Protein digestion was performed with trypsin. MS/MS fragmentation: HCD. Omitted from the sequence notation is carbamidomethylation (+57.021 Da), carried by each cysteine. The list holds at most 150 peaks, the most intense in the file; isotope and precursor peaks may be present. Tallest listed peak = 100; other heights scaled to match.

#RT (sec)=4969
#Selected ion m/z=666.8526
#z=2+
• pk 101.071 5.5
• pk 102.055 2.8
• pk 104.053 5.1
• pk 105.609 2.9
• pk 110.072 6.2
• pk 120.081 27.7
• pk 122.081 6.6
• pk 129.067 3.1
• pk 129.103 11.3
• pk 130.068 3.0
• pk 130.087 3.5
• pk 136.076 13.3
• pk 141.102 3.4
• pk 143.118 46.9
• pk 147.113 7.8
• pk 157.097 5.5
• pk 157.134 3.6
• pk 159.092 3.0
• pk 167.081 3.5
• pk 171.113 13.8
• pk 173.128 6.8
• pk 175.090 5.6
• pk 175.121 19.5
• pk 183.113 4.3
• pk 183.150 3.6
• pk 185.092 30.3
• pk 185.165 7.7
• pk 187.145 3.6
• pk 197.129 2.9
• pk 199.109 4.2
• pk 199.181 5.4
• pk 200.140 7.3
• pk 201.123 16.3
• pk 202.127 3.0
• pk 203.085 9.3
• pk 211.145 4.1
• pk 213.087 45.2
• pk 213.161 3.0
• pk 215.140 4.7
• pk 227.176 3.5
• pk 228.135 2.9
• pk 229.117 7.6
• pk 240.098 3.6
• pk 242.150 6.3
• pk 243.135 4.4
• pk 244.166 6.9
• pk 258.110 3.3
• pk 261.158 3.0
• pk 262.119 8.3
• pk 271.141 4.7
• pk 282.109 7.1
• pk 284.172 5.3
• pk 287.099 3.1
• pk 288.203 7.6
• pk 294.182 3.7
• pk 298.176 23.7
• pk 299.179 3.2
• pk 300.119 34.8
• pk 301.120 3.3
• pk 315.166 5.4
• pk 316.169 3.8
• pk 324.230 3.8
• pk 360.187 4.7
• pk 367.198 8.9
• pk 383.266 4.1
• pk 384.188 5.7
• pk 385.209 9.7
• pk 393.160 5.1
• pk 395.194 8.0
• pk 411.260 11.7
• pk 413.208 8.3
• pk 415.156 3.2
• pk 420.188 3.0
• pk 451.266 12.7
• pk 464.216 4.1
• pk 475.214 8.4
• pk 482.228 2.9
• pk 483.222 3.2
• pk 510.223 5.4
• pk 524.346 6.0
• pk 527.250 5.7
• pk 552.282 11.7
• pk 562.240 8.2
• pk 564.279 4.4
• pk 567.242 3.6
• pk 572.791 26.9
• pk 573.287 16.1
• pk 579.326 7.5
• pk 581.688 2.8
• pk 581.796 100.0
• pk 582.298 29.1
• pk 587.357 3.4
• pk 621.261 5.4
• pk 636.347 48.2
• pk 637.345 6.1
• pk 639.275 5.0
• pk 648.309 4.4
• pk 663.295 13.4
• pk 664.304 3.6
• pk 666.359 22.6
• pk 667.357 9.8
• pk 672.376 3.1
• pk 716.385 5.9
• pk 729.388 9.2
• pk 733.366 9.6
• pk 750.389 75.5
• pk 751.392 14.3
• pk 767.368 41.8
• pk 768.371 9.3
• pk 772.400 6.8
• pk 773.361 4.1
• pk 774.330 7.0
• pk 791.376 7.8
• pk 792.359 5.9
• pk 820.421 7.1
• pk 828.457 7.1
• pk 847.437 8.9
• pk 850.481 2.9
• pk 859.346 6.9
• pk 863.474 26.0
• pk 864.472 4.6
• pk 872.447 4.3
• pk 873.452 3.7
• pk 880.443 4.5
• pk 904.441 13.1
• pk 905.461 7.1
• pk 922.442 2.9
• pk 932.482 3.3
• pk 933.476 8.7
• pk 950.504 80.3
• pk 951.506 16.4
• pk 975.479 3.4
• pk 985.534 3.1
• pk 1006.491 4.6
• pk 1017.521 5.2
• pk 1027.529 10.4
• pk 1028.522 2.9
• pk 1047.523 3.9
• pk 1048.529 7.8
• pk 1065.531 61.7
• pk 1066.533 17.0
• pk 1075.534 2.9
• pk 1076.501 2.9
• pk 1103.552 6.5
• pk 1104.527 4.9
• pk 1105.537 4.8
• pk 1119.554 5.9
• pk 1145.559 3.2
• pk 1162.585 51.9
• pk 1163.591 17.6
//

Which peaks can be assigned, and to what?
- y1, 175.121
- y2, 288.203
- y3, 451.266
- y4, 579.326
- y5, 636.347
- y6, 750.389
- y7, 863.474
- y8, 950.504
- y9, 1065.531
- y10, 1162.585
- y10²⁺, 581.796
- b2, 171.113
- y6-NH3, 733.366
- y8-NH3, 933.476
- y9-H2O, 1047.523
- y10-NH3, 1145.559
- y10-H2O²⁺, 572.791
- a2, 143.118
- internal SL-CO, 173.128
- internal SL-H2O, 183.113
- internal IP-CO, 183.150
- internal PD-CO, 185.092
- internal LN-CO, 200.140
- internal SL, 201.123
- internal IP, 211.145
- internal PD, 213.087
- internal LN, 228.135
- internal PDS-H2O, 282.109
- internal PDS, 300.119
- internal SLN, 315.166
- internal PDSLN, 527.250
- immonium Q, 101.071
- immonium Y, 136.076
- internal SL isotope, 202.127
- internal PDS isotope, 301.120
- y10-H2O²⁺ isotope, 573.287
- y10²⁺ isotope, 582.298
- y5 isotope, 637.345
- y6 isotope, 751.392
- y7 isotope, 864.472
- y8 isotope, 951.506
- y9 isotope, 1066.533
- y10 isotope, 1163.591

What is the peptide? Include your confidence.
GIPDSLNGQYLR [0.99]

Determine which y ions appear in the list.
y1, y2, y3, y4, y5, y6, y7, y8, y9 and y10.

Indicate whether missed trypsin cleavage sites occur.
None.

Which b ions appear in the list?
b2.